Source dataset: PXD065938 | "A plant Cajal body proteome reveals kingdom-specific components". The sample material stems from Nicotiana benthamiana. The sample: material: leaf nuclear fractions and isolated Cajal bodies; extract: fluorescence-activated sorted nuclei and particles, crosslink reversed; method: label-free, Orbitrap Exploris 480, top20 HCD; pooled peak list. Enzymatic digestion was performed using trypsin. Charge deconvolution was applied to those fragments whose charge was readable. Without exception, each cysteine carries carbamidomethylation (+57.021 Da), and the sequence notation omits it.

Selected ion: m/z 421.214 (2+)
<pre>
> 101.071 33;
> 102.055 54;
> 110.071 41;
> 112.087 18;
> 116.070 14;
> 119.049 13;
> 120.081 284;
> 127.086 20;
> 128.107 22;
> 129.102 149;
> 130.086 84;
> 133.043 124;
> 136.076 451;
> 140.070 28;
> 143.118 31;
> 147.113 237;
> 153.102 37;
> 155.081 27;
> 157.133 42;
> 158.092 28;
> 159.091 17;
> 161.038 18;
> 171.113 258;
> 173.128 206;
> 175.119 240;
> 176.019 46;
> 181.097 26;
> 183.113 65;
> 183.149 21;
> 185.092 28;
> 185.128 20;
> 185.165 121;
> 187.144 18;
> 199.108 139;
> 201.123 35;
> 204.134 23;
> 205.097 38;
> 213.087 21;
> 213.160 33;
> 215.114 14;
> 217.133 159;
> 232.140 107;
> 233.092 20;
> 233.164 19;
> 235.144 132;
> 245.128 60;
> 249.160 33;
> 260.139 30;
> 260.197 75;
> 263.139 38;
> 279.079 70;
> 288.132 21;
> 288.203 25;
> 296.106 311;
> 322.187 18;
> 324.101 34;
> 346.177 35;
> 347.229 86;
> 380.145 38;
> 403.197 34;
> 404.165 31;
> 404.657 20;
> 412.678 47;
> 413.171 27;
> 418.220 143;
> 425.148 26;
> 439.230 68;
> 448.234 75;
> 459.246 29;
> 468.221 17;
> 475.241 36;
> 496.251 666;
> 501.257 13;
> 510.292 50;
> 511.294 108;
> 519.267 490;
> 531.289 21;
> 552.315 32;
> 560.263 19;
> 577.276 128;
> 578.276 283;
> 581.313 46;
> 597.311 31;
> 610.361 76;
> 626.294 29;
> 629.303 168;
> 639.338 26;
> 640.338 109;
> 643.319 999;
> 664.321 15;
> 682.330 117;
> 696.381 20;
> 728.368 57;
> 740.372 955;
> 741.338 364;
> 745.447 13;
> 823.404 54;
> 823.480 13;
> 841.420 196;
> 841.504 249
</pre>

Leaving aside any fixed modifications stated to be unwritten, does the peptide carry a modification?
No modification to report.

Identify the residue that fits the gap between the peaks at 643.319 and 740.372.
A residue mass of 97.053, that of proline (P), matches the observed gap of 97.053.

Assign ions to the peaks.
{"y(1)": 175.119, "y(3)": 439.230, "y(4)": 496.251, "y(5)": 643.319, "y(6)": 740.372, "b(2)": 199.108, "b(3)": 346.177, "b(4)": 403.197, "y(1)-NH3": 158.092, "y(5)-NH3": 626.294, "b(2)-H2O": 181.097, "a(2)": 171.113, "p": 841.420, "int(FG)": 205.097, "int(PF-CO)": 217.133, "int(PF)": 245.128, "immonium R-NH3": 112.087, "immonium F": 120.081, "immonium Y": 136.076}

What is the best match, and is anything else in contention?
TPFGYTR, 95%

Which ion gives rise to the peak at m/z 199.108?
You are looking at b(2) at m/z 199.108, which corresponds to the first 2 residues (TP), charge 1+.

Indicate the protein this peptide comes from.
Uncharacterized protein LOC104231234 (LOC104231234, A0A1U7WV56, Nicotiana sylvestris), residues 90 to 96 (shared; other genes: 1).

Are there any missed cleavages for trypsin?
Missed cleavages: none.

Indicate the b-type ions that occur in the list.
b2, b3 and b4.